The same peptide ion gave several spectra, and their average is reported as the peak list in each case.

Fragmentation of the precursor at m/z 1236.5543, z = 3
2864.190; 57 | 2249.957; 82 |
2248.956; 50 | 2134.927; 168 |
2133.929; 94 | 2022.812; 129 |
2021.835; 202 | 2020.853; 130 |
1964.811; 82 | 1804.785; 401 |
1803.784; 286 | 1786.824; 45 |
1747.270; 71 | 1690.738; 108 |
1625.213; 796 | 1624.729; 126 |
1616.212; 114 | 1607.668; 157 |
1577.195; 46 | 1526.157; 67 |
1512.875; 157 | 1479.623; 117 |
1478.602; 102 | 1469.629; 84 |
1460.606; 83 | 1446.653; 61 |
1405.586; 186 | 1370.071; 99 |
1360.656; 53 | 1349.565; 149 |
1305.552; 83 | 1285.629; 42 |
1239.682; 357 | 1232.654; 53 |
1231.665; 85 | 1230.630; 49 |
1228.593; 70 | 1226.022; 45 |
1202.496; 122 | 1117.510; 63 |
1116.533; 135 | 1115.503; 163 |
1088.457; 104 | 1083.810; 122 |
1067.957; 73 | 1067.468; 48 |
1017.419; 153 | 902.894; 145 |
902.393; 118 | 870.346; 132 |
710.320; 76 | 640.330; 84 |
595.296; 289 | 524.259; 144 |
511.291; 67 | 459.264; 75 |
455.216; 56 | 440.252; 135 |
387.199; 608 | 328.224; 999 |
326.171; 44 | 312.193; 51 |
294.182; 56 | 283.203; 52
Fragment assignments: 294.182 (internal PTL-H2O) | 312.193 (internal PTL) | 326.171 (internal PVE) | 328.224 (b3+) | 387.199 (y3+) | 440.252 (internal PTLQ) | 455.216 (internal PVEE) | 459.264 (b4+) | 511.291 (internal PTLQA) | 524.259 (y4+) | 595.296 (y5+) | 640.330 (internal PTLQAE) | 710.320 (y6+) | 870.346 (y7+) | 902.894 (y15++) | 1017.419 (y8+) | 1067.957 (y18++) | 1088.457 (y9+) | 1305.552 (y22++) | 1370.071 (y23++) | 1405.586 (y24++) | 1460.606 (y25-H2O++) | 1469.629 (y25++) | 1479.623 (y12+) | 1526.157 (y26++) | 1616.212 (y28-H2O++) | 1625.213 (y28++) | 1690.738 (y29++) | 1747.270 (y30++) | 1803.784 (y31++) | 1804.785 (y15+) | 1964.811 (y16+) | 2021.835 (y17+) | 2022.812 (y17+ iso1) | 2134.927 (y18+) | 2249.957 (y19+)
First choice: TILMPTLQAEC[Carbamidomethyl]SLDLGC[Carbamidomethyl]PVEEFN[Deamidated]AFC[Carbamidomethyl]DAHPDR [secure, 98%]
Modifications: carbamidomethylation on C11, carbamidomethylation on C17, deamidation on N23 and carbamidomethylation on C26; Explained intensity: 70%; Protein match: Quinolinate synthase (nadA, P11458); Order not shown by the fragments: P5-T6, C11-L13, P18-E20, E21-N23, P30-R32

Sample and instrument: Taxonomy: Escherichia coli. MS2 fragmentation method: HCD.